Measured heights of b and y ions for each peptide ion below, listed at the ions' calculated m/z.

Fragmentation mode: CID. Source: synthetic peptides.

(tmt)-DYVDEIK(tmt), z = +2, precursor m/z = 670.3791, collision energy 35
345.197 (30) <b_1>
376.276 (35) <y_1>
489.360 (32) <y_2>
508.260 (23) <b_2>
607.329 (23) <b_3>
618.402 (97) <y_3>
722.356 (100) <b_4>
733.429 (26) <y_4>
832.498 (16) <y_5>
851.398 (33) <b_5>
964.482 (20) <b_6>
995.561 (24) <y_6>

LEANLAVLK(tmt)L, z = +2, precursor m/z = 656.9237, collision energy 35
243.134 (2) <b_2>
314.171 (2) <b_3>
428.214 (5) <b_4>
489.360 (32) <y_2>
500.342 (3) <y_7(2+)>
535.860 (15) <y_8(2+)>
541.298 (23) <b_5>
591.376 (100) <b_9(2+)>
600.382 (31) <y_9(2+)>
602.444 (35) <y_3>
612.335 (34) <b_6>
701.512 (18) <y_4>
711.404 (11) <b_7>
772.549 (23) <y_5>
824.488 (13) <b_8>
885.633 (3) <y_6>
999.676 (2) <y_7>
1070.714 (2) <y_8>

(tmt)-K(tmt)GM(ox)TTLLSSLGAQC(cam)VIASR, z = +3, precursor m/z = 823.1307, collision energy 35
262.151 (2) <y_2>
333.188 (7) <y_3>
446.272 (9) <y_4>
481.248 (1) <y_9(2+)>
497.294 (11) <b_5(2+)>
537.790 (4) <y_10(2+)>
545.341 (6) <y_5>
553.836 (25) <b_6(2+)>
587.428 (4) <b_1>
610.378 (40) <b_7(2+)>
624.822 (1) <y_12(2+)>
644.450 (7) <b_2>
653.894 (19) <b_8(2+)>
681.364 (2) <y_13(2+)>
697.410 (23) <b_9(2+)>
705.371 (17) <y_6>
737.906 (1) <y_14(2+)>
753.952 (30) <b_10(2+)>
782.463 (25) <b_11(2+)>
788.430 (2) <y_15(2+)>
791.485 (16) <b_3>
833.430 (15) <y_7>
882.010 (7) <b_13(2+)>
892.533 (1) <b_4>
904.467 (21) <y_8>
961.488 (100) <y_9>
962.026 (41) <b_14(2+)>
993.580 (2) <b_5>
1011.560 (14) <b_15(2+)>
1068.102 (20) <b_16(2+)>
1074.572 (19) <y_10>
1103.621 (9) <b_17(2+)>
1106.664 (4) <b_6>
1147.137 (10) <b_18(2+)>
1161.604 (20) <y_11>
1219.748 (4) <b_7>
1248.636 (32) <y_12>
1306.781 (1) <b_8>
1361.721 (10) <y_13>
1474.805 (2) <y_14>

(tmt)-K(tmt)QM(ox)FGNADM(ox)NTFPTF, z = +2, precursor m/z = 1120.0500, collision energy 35
364.187 (8) <y_3>
511.255 (5) <y_4>
587.428 (5) <b_1>
683.863 (21) <b_8(2+)>
715.487 (5) <b_2>
757.381 (3) <b_9(2+)>
814.402 (8) <b_10(2+)>
862.522 (3) <b_3>
864.926 (33) <b_11(2+)>
873.381 (5) <y_7>
938.460 (100) <b_12(2+)>
986.987 (5) <b_13(2+)>
988.408 (3) <y_8>
1009.591 (5) <b_4>
1037.510 (23) <b_14(2+)>
1066.612 (5) <b_5>
1180.655 (5) <b_6>
1251.692 (5) <b_7>
1366.719 (26) <b_8>
1728.845 (5) <b_11>
1875.913 (10) <b_12>

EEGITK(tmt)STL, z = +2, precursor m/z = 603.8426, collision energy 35
233.150 (6) <y_2>
259.092 (3) <b_2>
316.114 (5) <b_3>
320.182 (9) <y_3>
389.747 (3) <y_5(2+)>
429.198 (10) <b_4>
444.255 (8) <b_6(2+)>
446.289 (5) <y_6(2+)>
474.800 (13) <y_7(2+)>
487.771 (9) <b_7(2+)>
530.246 (9) <b_5>
538.295 (100) <b_8(2+)>
539.321 (39) <y_8(2+)>
677.440 (26) <y_4>
778.487 (82) <y_5>
887.504 (22) <b_6>
891.571 (3) <y_6>
948.593 (10) <y_7>
974.536 (6) <b_7>

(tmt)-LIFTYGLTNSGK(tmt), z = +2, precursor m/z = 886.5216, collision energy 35
343.254 (64) <b_1>
376.276 (14) <y_1>
433.297 (21) <y_2>
456.338 (89) <b_2>
520.329 (27) <y_3>
603.407 (60) <b_3>
634.372 (32) <y_4>
704.454 (60) <b_4>
735.420 (61) <y_5>
848.504 (29) <y_6>
867.518 (39) <b_5>
905.525 (99) <y_7>
924.539 (41) <b_6>
1037.623 (36) <b_7>
1068.589 (76) <y_8>
1138.671 (18) <b_8>
1169.636 (79) <y_9>
1252.714 (10) <b_9>
1316.705 (100) <y_10>
1339.746 (11) <b_10>
1396.767 (6) <b_11>
1429.789 (49) <y_11>

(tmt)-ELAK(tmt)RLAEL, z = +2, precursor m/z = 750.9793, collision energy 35
332.182 (1) <y_3>
359.213 (8) <b_1>
450.800 (2) <b_4(2+)>
472.297 (5) <b_2>
479.816 (1) <y_6(2+)>
515.335 (8) <y_7(2+)>
528.850 (11) <b_5(2+)>
543.334 (4) <b_3>
571.877 (26) <y_8(2+)>
585.392 (6) <b_6(2+)>
601.367 (5) <y_5>
620.911 (17) <b_7(2+)>
685.432 (100) <b_8(2+)>
900.592 (3) <b_4>
958.625 (4) <y_6>
1029.662 (7) <y_7>
1142.746 (9) <y_8>

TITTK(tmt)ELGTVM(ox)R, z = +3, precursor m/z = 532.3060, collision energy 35
175.119 (8) <y_1>
215.139 (12) <b_2>
316.187 (4) <b_3>
322.154 (5) <y_2>
346.692 (2) <y_6(2+)>
387.750 (14) <b_5(2+)>
417.234 (2) <b_4>
421.223 (7) <y_3>
452.271 (21) <b_6(2+)>
508.813 (41) <b_7(2+)>
522.270 (26) <y_4>
579.292 (100) <y_5>
587.848 (2) <b_9(2+)>
589.842 (9) <y_8(2+)>
637.382 (3) <b_10(2+)>
640.366 (15) <y_9(2+)>
690.890 (100) <y_10(2+)>
692.376 (29) <y_6>
710.900 (16) <b_11(2+)>
774.492 (1) <b_5>
821.419 (34) <y_7>
903.535 (3) <b_6>

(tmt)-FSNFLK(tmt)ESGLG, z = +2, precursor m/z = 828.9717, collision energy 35
377.239 (15) <b_1>
464.271 (7) <b_2>
578.314 (13) <b_3>
597.340 (1) <y_9(2+)>
598.366 (43) <b_6(2+)>
640.856 (2) <y_10(2+)>
662.887 (91) <b_7(2+)>
706.403 (54) <b_8(2+)>
725.382 (25) <b_4>
734.914 (100) <b_9(2+)>
791.456 (96) <b_10(2+)>
819.477 (22) <y_6>
838.466 (10) <b_5>
932.561 (16) <y_7>
1079.630 (9) <y_8>
1193.673 (8) <y_9>
1195.724 (4) <b_6>
1280.705 (21) <y_10>
1324.767 (2) <b_7>
1411.799 (2) <b_8>

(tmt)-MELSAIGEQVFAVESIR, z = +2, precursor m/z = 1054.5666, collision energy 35
361.211 (15) <b_1>
375.235 (15) <y_3>
490.253 (59) <b_2>
504.278 (7) <y_4>
603.346 (47) <y_5>
674.383 (16) <y_6>
690.369 (52) <b_4>
761.406 (71) <b_5>
821.452 (25) <y_7>
874.491 (81) <b_6>
920.520 (22) <y_8>
931.512 (22) <b_7>
1060.555 (11) <b_8>
1177.621 (13) <y_10>
1188.613 (26) <b_9>
1234.643 (100) <y_11>
1287.682 (25) <b_10>
1347.727 (61) <y_12>
1418.764 (40) <y_13>
1434.750 (16) <b_11>
1505.787 (63) <b_12>
1604.856 (13) <b_13>
1618.880 (31) <y_15>
1733.898 (6) <b_14>
1747.922 (19) <y_16>
1820.930 (3) <b_15>
1934.014 (2) <b_16>

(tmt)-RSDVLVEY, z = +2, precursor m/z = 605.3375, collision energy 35
182.081 (2) <y_1>
311.124 (2) <y_2>
344.203 (7) <b_4(2+)>
386.271 (4) <b_1>
400.745 (17) <b_5(2+)>
410.192 (1) <y_3>
450.279 (45) <b_6(2+)>
514.801 (100) <b_7(2+)>
523.276 (30) <y_4>
588.330 (17) <b_3>
622.345 (1) <y_5>
687.399 (5) <b_4>
800.483 (14) <b_5>
899.551 (22) <b_6>
1028.594 (7) <b_7>

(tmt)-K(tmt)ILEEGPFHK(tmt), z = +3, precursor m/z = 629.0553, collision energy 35
188.642 (2) <y_1(2+)>
257.171 (31) <y_2(2+)>
294.218 (11) <b_1(2+)>
330.705 (7) <y_3(2+)>
350.760 (25) <b_2(2+)>
376.276 (84) <y_1>
379.232 (16) <y_4(2+)>
407.742 (100) <y_5(2+)>
471.823 (80) <b_4(2+)>
513.335 (65) <y_2>
536.785 (91) <y_7(2+)>
564.855 (77) <b_6(2+)>
587.428 (13) <b_1>
593.327 (8) <y_8(2+)>
613.381 (34) <b_7(2+)>
649.869 (4) <y_9(2+)>
660.403 (22) <y_3>
686.916 (63) <b_8(2+)>
700.512 (16) <b_2>
755.445 (46) <b_9(2+)>
757.456 (34) <y_4>
813.596 (10) <b_3>
814.477 (46) <y_5>
942.639 (27) <b_4>
943.520 (26) <y_6>
1071.681 (45) <b_5>
1072.562 (32) <y_7>
1128.703 (16) <b_6>
1185.646 (4) <y_8>
1298.731 (2) <y_9>
1372.824 (8) <b_8>

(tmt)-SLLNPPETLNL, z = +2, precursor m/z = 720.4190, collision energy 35
246.145 (7) <y_2>
359.229 (3) <y_3>
430.286 (2) <b_2>
460.277 (4) <y_4>
543.370 (21) <b_3>
589.319 (50) <y_5>
657.413 (100) <b_4>
686.372 (1) <y_6>
754.466 (2) <b_5>
783.425 (63) <y_7>
897.468 (11) <y_8>
980.561 (11) <b_7>
1010.552 (1) <y_9>
1081.609 (6) <b_8>
1194.693 (18) <b_9>